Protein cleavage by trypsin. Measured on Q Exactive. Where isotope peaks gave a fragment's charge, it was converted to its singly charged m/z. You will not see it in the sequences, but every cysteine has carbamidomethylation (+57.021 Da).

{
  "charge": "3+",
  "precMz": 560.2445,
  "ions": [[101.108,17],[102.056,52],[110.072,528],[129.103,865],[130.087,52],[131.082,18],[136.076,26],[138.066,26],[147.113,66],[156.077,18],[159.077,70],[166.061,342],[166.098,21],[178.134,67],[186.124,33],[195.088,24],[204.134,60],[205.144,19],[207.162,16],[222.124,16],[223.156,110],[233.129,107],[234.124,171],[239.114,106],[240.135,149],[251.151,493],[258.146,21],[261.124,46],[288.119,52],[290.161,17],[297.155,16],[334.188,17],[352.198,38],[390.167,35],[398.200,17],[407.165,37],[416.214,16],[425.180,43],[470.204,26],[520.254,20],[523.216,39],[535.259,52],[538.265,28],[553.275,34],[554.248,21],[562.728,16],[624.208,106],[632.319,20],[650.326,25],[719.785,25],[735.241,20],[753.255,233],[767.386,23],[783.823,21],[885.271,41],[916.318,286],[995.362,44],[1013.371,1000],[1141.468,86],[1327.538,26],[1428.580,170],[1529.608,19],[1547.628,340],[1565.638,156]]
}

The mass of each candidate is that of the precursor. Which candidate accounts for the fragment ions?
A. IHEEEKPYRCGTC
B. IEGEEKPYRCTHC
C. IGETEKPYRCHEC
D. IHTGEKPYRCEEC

Answer: D
The b and y ions that match come to 3 for A, 1 for B, 1 for C and 10 for D.

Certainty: 90%
Marked peaks: {"immonium K": 101.11, "immonium E": 102.06, "immonium H": 110.07, "int TG-CO": 131.08, "immonium Y": 136.08, "int TG": 159.08, "a2": 223.16, "int PY-CO": 233.13, "int HT": 239.11, "int EK-H2O": 240.14, "b2": 251.15, "int EK": 258.15, "int PY": 261.12, "int TGE": 288.12, "b3-H2O": 334.19, "b3": 352.20, "int TGEK": 416.21, "b5-H2O": 520.25, "b5": 538.27, "precursor-H2O^3": 554.25, "y8-NH3^2": 562.73, "y5-H2O": 735.24, "y5": 753.26, "y6": 916.32, "y7-H2O": 995.36, "y7": 1013.37, "y8": 1141.47, "y10": 1327.54, "y11": 1428.58, "y12-H2O": 1547.63, "y12": 1565.64}